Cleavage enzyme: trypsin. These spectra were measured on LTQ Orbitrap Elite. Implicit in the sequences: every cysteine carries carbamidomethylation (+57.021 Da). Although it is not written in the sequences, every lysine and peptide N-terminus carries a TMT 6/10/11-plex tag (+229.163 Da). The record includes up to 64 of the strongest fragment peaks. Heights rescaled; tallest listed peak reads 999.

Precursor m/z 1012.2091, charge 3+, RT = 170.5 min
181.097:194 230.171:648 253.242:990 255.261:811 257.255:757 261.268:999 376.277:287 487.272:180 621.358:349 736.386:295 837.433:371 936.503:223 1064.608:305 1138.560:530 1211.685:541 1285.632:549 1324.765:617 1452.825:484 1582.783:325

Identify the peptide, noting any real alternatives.
AADKGYFIQPTVFSDVTDNMK
ID confidence: 99%
Lower-ranked matches: none in contention

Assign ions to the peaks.
whole tag 230.171, b8 1324.765, y9 1285.632, b7 1211.685, y8 1138.560, b9 1452.825, y5 837.433, y3 621.358, b6 1064.608, y4 736.386, y1 376.277, y6 936.503, b3 487.272

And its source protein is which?
aldehyde dehydrogenase (NAD(+)) (MGAL_10B092380B, A0A8B6DV58), residues 201 to 221.

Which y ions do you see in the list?
y1, y3, y4, y5, y6, y8 and y9.

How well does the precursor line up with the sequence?
The calculated m/z equals 1012.2103; accordingly, the error equals -1.2 ppm.